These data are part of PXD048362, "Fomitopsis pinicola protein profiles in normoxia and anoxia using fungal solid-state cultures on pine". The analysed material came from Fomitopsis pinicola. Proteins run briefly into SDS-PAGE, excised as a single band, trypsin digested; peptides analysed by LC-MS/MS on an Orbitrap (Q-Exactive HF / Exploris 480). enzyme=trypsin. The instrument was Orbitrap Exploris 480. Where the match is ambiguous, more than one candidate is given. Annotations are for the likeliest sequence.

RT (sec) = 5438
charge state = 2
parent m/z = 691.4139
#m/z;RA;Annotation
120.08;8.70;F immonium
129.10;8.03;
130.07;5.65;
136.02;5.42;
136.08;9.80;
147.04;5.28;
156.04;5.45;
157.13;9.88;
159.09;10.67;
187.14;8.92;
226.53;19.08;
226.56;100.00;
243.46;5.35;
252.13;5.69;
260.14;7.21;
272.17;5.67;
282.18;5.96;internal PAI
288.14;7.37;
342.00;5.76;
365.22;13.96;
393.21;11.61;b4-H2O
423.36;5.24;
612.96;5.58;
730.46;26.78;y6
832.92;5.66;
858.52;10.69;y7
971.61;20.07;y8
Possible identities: {"EPAILQPFVVLR": "90%"}
Molecular formula: C66H108N16O16; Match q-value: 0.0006; Residues whose order the peaks leave open: E1-I4, P7-R12